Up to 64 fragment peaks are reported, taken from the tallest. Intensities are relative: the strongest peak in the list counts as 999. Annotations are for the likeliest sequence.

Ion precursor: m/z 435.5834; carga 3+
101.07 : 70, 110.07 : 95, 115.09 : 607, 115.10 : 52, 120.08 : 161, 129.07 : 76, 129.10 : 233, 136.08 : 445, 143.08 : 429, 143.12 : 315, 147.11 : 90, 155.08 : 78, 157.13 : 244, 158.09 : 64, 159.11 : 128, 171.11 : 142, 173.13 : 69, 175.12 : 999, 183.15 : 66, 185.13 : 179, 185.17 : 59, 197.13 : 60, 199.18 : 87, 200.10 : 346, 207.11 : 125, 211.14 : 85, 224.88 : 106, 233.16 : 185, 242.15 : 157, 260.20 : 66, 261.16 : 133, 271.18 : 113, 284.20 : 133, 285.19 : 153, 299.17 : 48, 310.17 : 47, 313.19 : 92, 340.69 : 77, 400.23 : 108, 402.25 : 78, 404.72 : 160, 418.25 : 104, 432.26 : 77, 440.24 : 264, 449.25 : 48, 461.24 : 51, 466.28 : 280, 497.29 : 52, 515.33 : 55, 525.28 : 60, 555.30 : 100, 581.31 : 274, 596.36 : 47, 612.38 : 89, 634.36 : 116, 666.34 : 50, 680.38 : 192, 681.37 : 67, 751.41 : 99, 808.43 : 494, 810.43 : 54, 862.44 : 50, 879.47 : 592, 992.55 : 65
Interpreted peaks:
m/z 175.12: y1
m/z 466.28: y3
m/z 581.31: y4
m/z 680.38: y5
m/z 340.69: y5++
m/z 751.41: y6
m/z 808.43: y7
m/z 404.72: y7++
m/z 879.47: y8
m/z 440.24: y8++
m/z 992.55: y9
m/z 143.08: b2
m/z 200.10: b3
m/z 313.19: b4
m/z 158.09: y1-NH3
m/z 449.25: y3-NH3
m/z 862.44: y8-NH3
m/z 115.09: a2
m/z 285.19: a4
m/z 101.07: int AG-CO
m/z 129.07: int AG
m/z 143.12: int GL-CO
m/z 157.13: int IA-CO
m/z 171.11: int GL
m/z 185.13: int IA
m/z 242.15: int AGL
m/z 284.20: int GLI
m/z 299.17: int AGAV
m/z 136.08: imm Y
Sequences that fit: {"AAGLIAGAVDYKR": "99%"}
Chemical formula: C58H97N17O17; Monoisotopic mass: 1303.7248 Da; Precursor error: +2.7 ppm; Intensity explained: 69%; Bonds covered: 10 of 12; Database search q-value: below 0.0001; Precursor neutral mass: 1303.728 Da; Order not shown by the fragments: Y11-K12

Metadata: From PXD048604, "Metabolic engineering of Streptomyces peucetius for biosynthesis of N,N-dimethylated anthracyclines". The sample derives from Streptomyces peucetius subsp. caesius. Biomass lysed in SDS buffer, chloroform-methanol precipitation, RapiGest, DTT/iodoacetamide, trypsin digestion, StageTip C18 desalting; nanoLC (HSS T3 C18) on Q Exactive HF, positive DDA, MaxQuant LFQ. Enzyme: trypsin. Acquisition: HCD on Q Exactive HF.